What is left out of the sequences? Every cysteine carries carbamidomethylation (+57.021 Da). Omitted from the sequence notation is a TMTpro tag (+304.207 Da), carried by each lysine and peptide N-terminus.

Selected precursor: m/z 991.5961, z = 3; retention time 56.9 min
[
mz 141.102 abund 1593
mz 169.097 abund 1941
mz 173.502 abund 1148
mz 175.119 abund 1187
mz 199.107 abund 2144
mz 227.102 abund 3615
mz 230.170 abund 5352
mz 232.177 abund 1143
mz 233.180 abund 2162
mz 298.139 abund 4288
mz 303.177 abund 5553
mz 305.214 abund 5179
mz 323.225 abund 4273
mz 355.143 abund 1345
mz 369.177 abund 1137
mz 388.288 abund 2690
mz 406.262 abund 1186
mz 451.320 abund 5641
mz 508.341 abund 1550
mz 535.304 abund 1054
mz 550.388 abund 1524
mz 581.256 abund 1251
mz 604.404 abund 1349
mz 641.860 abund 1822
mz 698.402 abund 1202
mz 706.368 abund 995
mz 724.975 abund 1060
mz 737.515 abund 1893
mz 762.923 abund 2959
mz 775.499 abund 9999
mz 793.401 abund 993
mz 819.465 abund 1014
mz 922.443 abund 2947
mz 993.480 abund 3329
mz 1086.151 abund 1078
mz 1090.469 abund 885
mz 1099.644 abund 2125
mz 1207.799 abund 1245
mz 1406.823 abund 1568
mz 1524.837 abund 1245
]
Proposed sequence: KAESEELEIQKPQVK (firm, 99%)
PTMs: only the fixed ones
Calculated mass: 2971.7700 Da
Precursor mass error: -1.2 ppm
Source protein: SRC kinase signaling inhibitor 1 (Srcin1, Q9QXY2)
Position in protein: 1074-1088
Protein's organism: Rattus norvegicus
Precursor neutral mass: 2971.766 Da
What each peak is:
305.214: whole tag
451.320: y1
550.388: y2
604.404: y5^2
641.860: b6^2
698.402: b7^2
724.975: y7^2
737.515: b1
762.923: b8^2
775.499: y4
819.465: b9^2
1099.644: b11^2
1207.799: y5
1524.837: b8

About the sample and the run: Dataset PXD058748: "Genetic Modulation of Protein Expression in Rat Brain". The sample was obtained from Rattus norvegicus. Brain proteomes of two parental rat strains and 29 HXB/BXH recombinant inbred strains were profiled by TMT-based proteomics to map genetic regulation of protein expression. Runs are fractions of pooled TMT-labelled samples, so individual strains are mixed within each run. The digesting enzyme was trypsin. MS/MS on Orbitrap Fusion, fragmentation by HCD.